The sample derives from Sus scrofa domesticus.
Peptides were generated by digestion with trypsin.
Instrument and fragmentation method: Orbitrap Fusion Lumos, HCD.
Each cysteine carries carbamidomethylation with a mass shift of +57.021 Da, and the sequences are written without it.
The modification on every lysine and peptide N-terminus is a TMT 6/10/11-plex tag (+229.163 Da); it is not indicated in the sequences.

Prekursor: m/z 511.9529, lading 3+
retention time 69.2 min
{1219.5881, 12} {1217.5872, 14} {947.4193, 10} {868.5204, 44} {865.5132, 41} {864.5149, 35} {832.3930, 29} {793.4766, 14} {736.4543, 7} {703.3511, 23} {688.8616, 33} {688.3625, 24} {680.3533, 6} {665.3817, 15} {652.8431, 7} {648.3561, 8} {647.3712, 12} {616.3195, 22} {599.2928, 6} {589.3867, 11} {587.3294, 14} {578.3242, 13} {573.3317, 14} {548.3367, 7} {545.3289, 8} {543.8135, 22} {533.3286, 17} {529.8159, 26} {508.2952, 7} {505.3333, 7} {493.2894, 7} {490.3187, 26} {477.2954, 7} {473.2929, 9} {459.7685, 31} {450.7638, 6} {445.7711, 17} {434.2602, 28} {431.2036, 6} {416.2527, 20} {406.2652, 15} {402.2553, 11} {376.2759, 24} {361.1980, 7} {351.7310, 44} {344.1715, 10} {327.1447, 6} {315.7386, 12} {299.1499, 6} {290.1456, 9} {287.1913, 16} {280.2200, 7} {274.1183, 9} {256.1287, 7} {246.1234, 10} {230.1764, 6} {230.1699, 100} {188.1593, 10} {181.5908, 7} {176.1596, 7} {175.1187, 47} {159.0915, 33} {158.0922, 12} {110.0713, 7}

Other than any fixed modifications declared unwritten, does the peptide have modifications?
No modification to report.

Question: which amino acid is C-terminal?
Residue: arginine (R).

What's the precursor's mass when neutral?
The calculation (m/z − 1.00728) × 3 returns 1532.837 Da.

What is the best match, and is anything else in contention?
KDESPASWR 99%

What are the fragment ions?
whole tag	230.1699
y(1)	175.1187
b(2)^2	351.7310
immonium W	159.0915
b(4)^2	459.7685
y(7)	832.3930
y(6)	703.3511
y(5)	616.3195
b(6)^2	543.8135
b(3)^2	416.2527
b(7)^2	587.3294
b(7)-H2O^2	578.3242
y(1)-NH3	158.0922
y(8)	947.4193
y(2)-NH3	344.1715
internal SPA	256.1287
y(2)	361.1980
b(5)^2	508.2952
y(3)-NH3	431.2036
y(5)-NH3	599.2928
b(4)-H2O^2	450.7638